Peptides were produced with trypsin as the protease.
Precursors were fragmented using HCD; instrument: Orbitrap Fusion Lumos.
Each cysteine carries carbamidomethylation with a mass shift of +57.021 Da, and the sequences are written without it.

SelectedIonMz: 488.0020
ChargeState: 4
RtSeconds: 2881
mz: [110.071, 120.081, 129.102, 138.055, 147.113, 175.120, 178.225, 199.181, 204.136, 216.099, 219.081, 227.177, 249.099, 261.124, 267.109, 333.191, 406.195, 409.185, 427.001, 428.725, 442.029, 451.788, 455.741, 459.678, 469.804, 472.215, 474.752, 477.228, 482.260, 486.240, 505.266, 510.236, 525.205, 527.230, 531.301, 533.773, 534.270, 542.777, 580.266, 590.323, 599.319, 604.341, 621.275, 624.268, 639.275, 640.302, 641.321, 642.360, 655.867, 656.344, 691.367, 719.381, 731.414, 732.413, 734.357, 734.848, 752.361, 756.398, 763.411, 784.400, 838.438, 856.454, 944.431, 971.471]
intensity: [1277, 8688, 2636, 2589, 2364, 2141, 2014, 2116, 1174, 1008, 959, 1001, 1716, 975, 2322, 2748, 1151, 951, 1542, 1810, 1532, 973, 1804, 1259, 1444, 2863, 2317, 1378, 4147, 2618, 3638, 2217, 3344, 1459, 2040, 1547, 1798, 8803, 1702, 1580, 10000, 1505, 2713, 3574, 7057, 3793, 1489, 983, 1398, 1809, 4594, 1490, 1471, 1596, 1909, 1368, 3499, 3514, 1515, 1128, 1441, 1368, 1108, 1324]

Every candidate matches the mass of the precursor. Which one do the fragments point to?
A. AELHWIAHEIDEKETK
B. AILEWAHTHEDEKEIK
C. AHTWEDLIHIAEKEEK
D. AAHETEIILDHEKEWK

Chosen: D (AAHETEIILDHEKEWK).

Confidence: firm
Ions assigned: 110.071 is imm. H; 129.102 is y1-H2O; 147.113 is y1; 333.191 is y2; 409.185 is b4; 428.725 is y6(2+); 477.228 is y7-H2O(2+); 486.240 is y7(2+); 510.236 is b5; 533.773 is y8-H2O(2+); 534.270 is y8-NH3(2+); 542.777 is y8(2+); 590.323 is y4; 599.319 is y9(2+); 621.275 is b6-H2O; 639.275 is b6; 655.867 is y10(2+); 719.381 is y5; 734.357 is b7-H2O; 752.361 is b7; 971.471 is y7